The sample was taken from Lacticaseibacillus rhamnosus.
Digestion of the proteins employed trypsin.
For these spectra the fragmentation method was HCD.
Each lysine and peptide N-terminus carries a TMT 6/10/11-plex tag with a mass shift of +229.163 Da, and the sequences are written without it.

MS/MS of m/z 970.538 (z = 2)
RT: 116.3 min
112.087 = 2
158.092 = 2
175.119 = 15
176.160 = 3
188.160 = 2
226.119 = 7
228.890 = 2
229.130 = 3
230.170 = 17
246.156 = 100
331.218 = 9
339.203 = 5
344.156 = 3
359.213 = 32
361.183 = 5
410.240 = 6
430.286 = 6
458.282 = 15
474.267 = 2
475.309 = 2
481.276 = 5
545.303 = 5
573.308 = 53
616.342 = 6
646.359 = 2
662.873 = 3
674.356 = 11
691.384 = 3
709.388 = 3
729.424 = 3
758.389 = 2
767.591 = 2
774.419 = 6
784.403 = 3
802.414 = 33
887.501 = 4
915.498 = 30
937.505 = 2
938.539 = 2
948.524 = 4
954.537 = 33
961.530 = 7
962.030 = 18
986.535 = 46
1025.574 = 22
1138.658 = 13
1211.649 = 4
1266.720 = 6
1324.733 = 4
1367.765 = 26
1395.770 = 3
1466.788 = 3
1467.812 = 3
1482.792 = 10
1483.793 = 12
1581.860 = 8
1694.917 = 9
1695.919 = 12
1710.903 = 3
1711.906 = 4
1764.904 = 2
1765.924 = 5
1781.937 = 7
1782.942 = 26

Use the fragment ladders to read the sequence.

A neutral mass of 1939.061 Da follows from the precursor at m/z 970.538 with charge 2+.

y ions, from the C-terminus, starting at water plus a proton (19.018):
y1 175.119: +156.101 = R
y2 246.156: +71.037 = A
y3 361.183: +115.027 = D
y4 474.267: +113.084 = L/I
y5 545.303: +71.036 = A
y6 616.342: +71.039 = A
y7 729.424: +113.082 = L/I
y9 954.537: +225.113 = perhaps P + Q (order unknown)
y10 1025.574: +71.037 = A
y11 1138.658: +113.084 = L/I
y12 1266.720: +128.062 = Q
y13 1367.765: +101.045 = T
y14 1482.792: +115.027 = D
y15 1581.860: +99.068 = V
Spacing between the final y ion and MH+: 358.21 = E with the terminal +229.16

b-ion series, N-terminus onward, starting at 1.007 (a proton):
b1 359.213: +358.206 = E with the terminal +229.16
b2 458.282: +99.069 = V
b3 573.308: +115.026 = D
b4 674.356: +101.048 = T
b5 802.414: +128.058 = Q
b6 915.498: +113.084 = L/I
b7 986.535: +71.037 = A
b9 1211.649: +225.114 = perhaps P + Q (order unknown)
b10 1324.733: +113.084 = L/I
b11 1395.770: +71.037 = A
b 1694.917: +299.147 = perhaps L/I + W (order unknown)
From: last b ion; to: whole peptide (MH+ - H2O); difference: 227.14 = perhaps A + R, or L/I + N, or Q + V (order unknown)

The steps fix EVDTQLA[225.114]LAALDAR, where a mass stands for residues that they leave open. L = Leu or Ile.

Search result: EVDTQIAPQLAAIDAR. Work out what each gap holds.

PQ weighs 225.111, for the gap of 225.114.
Its calculated mass is 1939.058 Da, and the precursor gives 1939.061.

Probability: 0.99
Assigned peaks:
* 175.119 = y1
* 246.156 = y2
* 361.183 = y3
* 474.267 = y4
* 545.303 = y5
* 616.342 = y6
* 729.424 = y7
* 954.537 = y9
* 1025.574 = y10
* 1138.658 = y11
* 1266.720 = y12
* 1367.765 = y13
* 1482.792 = y14
* 1581.860 = y15
* 359.213 = b1
* 458.282 = b2
* 573.308 = b3
* 674.356 = b4
* 802.414 = b5
* 915.498 = b6
* 986.535 = b7
* 1211.649 = b9
* 1324.733 = b10
* 1395.770 = b11
* 1694.917 = b14
* 158.092 = y1-NH3
* 229.130 = y2-NH3
* 344.156 = y3-NH3
* 937.505 = y9-NH3
* 784.403 = b5-H2O
* 331.218 = a1
* 430.286 = a2
* 646.359 = a4
* 774.419 = a5
* 887.501 = a6
* 961.530 = precursor-H2O²⁺
* 962.030 = precursor-NH3²⁺
* 226.119 = internal PQ
* 339.203 = internal PQL
* 410.240 = internal QIAP
* 481.276 = internal PQLAA
* 112.087 = Imm-R-NH3
* 230.170 = whole tag
* 1483.793 = y14 iso1
* 1695.919 = b14 iso1